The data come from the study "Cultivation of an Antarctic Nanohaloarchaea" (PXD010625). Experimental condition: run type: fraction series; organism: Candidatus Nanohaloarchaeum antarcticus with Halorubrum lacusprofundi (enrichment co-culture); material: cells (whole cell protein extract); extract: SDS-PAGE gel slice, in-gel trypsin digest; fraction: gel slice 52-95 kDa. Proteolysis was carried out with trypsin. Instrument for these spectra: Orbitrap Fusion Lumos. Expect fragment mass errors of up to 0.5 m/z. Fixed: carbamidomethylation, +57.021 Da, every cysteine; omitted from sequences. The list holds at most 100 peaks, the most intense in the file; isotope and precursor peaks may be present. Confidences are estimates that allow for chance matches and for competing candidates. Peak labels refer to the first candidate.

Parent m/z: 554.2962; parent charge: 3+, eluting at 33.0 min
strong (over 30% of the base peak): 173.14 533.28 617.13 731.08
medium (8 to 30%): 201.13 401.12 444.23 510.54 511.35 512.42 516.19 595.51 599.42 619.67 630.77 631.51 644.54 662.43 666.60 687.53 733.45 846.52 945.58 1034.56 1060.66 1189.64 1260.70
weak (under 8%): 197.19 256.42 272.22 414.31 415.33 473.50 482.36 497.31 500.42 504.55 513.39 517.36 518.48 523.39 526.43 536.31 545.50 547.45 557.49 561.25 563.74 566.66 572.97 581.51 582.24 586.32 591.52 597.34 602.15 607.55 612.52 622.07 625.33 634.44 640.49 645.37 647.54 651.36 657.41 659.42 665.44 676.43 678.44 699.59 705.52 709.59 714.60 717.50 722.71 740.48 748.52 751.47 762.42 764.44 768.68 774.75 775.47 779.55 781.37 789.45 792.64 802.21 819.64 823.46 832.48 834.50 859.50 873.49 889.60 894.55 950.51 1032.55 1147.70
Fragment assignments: 533.28 -> y4, 662.43 -> y5 +E, 733.45 -> y6 +A, 846.52 -> y7 +L, 945.58 -> y8 +V, 473.50 -> y8^2, 1060.66 -> y9 +D, 1189.64 -> y10 +E, 595.51 -> y10^2, 1260.70 -> y11 +A, 630.77 -> y11^2, 687.53 -> y12^2 +I, 731.08 -> y13^2 +S, 201.13 -> b2 +TV, 414.31 -> y3-H2O, 173.14 -> a2, 444.23 -> a5
Suggested sequence: TVSIAEDVLAETKRE
Estimated probability: 0.99
Error: -0.7 ppm
Bonds covered: 10 of 14
Measured neutral mass: 1659.867 Da
Residues whose order the peaks leave open: T1-V2, T12-E15